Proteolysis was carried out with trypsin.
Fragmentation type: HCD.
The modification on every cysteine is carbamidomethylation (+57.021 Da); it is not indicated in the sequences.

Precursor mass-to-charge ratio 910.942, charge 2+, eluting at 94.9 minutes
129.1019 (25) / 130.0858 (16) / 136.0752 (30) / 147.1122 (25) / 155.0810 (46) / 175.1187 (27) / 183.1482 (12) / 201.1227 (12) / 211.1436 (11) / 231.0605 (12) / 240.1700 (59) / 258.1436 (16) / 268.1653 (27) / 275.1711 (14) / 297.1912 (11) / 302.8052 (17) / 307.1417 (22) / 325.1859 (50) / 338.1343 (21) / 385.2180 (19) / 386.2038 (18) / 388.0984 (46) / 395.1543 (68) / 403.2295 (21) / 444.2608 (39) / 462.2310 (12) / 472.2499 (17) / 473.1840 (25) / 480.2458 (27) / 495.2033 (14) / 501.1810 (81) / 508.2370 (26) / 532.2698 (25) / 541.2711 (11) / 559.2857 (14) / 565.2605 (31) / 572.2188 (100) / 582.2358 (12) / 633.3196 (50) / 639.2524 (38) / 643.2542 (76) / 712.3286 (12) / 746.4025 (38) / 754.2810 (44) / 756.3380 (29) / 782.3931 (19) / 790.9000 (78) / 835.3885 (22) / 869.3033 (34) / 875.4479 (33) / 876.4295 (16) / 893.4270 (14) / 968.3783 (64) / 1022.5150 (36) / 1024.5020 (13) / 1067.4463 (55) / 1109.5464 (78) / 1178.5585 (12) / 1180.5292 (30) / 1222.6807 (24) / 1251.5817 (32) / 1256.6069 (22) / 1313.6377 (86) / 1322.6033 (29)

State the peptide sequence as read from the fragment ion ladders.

The neutral mass is 1819.869 Da for the 2+ precursor at m/z 910.942.

y series, C-terminal end first, starting from the mass of water plus a proton (19.018):
y1 147.1122: +128.0944 = K
y2 275.1711: +128.0589 = Q
y3 403.2295: +128.0584 = Q
y4 532.2698: +129.0403 = E
y5 633.3196: +101.0498 = T
y6 746.4025: +113.0829 = L/I
y7 875.4479: +129.0454 = E
y8 1022.5150: +147.0671 = F
y9 1109.5464: +87.0314 = S
y10 1256.6069: +147.0605 = F
y11 1313.6377: +57.0308 = G
Difference between MH+ and the last y ion: 507.24 = an open gap

b ladder, read from the N-terminal end, beginning with a proton (1.007):
b? 338.1343: +337.1270 = an open gap
b? 395.1543: +57.0200 = G
b? 508.2370: +113.0827 = L/I
b? 565.2605: +57.0235 = G
b? 712.3286: +147.0681 = F

Combined: [gap 337.1270]GLGFSFELTEQQK. These steps give only the mass of each gap. Leu and Ile weigh the same, so both are written L.

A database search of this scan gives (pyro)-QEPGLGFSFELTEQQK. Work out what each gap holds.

(pyro)-QEP weighs 337.127, for the gap of 337.1270.
The peptide's calculated mass is 1819.863 Da.

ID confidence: very strong
Peak labels: y1-H2O+ (129.10), y1-NH3+ (130.09), y1+ (147.11), y2-NH3+ (258.14), internal PGL (268.17), y2+ (275.17), internal PGLG (325.19), b3+ (338.13), y3-H2O+ (385.22), y3-NH3+ (386.20), b4+ (395.15), y3+ (403.23), a5+ (480.25), b5+ (508.24), y4+ (532.27), internal PGLGFS (559.29), b6+ (565.26), y5+ (633.32), b7+ (712.33), y6+ (746.40), y14-NH3++ (782.39), y14++ (790.90), y7+ (875.45), y8+ (1022.52), y9+ (1109.55), y10+ (1256.61), y11+ (1313.64)